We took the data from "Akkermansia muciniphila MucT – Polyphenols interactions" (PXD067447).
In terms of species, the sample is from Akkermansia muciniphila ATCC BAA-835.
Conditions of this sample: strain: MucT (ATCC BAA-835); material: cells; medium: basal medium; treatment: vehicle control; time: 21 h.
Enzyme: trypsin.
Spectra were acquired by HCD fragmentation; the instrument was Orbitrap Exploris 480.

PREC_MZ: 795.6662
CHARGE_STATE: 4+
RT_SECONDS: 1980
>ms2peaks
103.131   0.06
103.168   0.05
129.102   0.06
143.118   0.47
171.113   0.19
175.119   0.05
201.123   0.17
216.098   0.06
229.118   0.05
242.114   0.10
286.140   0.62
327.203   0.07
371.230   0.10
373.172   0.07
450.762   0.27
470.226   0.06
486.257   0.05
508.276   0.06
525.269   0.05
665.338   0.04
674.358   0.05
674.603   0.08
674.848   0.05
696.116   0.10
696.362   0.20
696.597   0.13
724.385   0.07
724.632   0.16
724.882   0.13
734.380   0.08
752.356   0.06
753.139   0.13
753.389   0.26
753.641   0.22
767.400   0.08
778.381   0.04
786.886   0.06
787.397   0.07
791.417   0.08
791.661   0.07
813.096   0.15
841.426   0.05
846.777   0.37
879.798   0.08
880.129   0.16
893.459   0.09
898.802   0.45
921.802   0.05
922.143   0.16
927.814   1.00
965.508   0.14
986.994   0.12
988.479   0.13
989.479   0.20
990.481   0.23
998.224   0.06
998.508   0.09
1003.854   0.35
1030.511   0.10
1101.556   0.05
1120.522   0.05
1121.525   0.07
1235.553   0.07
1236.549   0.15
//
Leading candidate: GIDISGVTHVINYRVPENAEDYVHRIGR
Estimated confidence: 0.99
Error: +2.7 ppm | Intensity explained: 69% | Cleavages seen: 14 of 27 | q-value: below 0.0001 | Taxon: Akkermansia muciniphila
Fragment ions:
y1: 175.119
y7++: 450.762
y8++: 508.276
y11++: 665.338
y13++: 778.381
y18+++: 734.380
y19+++: 767.400
y20+++: 813.096
y21+++: 846.777
y22+++: 879.798
y23+++: 898.802
y24+++: 927.814
y25+++: 965.508
y25++++: 724.385
y26+++: 1003.854
y26++++: 753.139
b2: 171.113
b3: 286.140
b5: 486.257
y8-NH3: 998.508
b6-H2O: 525.269
a2: 143.118
p-NH3++++: 791.417
int IS: 201.123
int ID: 229.118
int VIN: 327.203
int DISG: 373.172
y25++++ isotope: 724.632
y25++++ 2nd isotope: 724.882
y26++++ isotope: 753.389
y26++++ 2nd isotope: 753.641
p-NH3++++ isotope: 791.661
y22+++ isotope: 880.129